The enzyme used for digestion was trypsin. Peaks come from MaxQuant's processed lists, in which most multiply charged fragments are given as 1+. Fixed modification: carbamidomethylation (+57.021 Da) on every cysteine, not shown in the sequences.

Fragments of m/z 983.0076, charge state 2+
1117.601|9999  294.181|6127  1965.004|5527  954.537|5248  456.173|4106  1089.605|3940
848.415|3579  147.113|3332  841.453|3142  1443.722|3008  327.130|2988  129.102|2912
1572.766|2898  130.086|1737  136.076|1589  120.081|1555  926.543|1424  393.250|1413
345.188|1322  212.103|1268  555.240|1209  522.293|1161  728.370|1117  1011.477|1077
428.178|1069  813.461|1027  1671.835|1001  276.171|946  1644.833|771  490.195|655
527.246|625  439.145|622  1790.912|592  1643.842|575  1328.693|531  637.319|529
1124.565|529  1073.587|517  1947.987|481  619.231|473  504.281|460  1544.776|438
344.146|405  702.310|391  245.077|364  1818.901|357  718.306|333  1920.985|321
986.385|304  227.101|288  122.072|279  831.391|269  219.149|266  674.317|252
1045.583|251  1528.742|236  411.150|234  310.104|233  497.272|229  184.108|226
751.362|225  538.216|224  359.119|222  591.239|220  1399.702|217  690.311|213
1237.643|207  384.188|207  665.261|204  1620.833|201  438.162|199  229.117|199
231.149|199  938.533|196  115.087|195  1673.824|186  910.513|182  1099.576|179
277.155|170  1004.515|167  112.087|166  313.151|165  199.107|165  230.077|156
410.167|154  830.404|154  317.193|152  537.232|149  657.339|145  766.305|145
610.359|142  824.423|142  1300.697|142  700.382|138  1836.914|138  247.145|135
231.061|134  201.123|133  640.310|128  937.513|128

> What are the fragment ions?
147.113 (y(1) +K), 294.181 (y(2) +F), 393.250 (y(3) +V), 522.293 (y(4) +E), 637.319 (y(5) +D), 751.362 (y(6) +N), 848.415 (y(7) +P), 1011.477 (y(8) +Y), 1124.565 (y(9) +L), 1237.643 (y(10) +I), 1620.833 (y(14)), 345.188 (b(3) +TSR), 728.370 (b(7)), 841.453 (b(8) +I), 954.537 (b(9) +L), 1117.601 (b(10) +Y), 1328.693 (b(12) +PN), 1443.722 (b(13) +D), 1572.766 (b(14) +E), 1671.835 (b(15) +V), 1818.901 (b(16) +F), 129.102 (y(1)-H2O), 130.086 (y(1)-NH3), 276.171 (y(2)-H2O), 277.155 (y(2)-NH3), 504.281 (y(4)-H2O), 830.404 (y(7)-H2O), 831.391 (y(7)-NH3), 640.310 (b(6)-NH3), 824.423 (b(8)-NH3), 937.513 (b(9)-NH3), 317.193 (a(3)), 813.461 (a(8)), 926.543 (a(9)), 1089.605 (a(10)), 1300.697 (a(12)), 1544.776 (a(14)), 1643.842 (a(15)), 1790.912 (a(16)), 1965.004 (precursor), 184.108 (int(PN-CO)), 201.123 (int(EV-CO)), 212.103 (int(PN)), 219.149 (int(VF-CO)), 229.117 (int(EV)), 230.077 (int(ND)), 245.077 (int(DE)), 247.145 (int(VF)), 313.151 (int(PNT)), 327.130 (int(PND)), 344.146 (int(DEV)), 359.119 (int(NDE)), 384.188 (int(PNTA)), 456.173 (int(PNDE)), 490.195 (int(YPND)), 497.272 (int(PNTAI)), 555.240 (int(PNDEV)), 610.359 (int(PNTAIL)), 702.310 (int(PNDEVF)), 112.087 (Imm-R-NH3), 120.081 (Imm-F), 136.076 (Imm-Y), 1644.833 (a(15) isotope)

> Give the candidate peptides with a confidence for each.
  TSRPNTAILYPNDEVFK: 99%

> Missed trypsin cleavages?
Count: 0.

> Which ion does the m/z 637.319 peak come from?
The peak at m/z 637.319 is assigned to y(5), which represents the last 5 residues (DEVFK), charge 1+.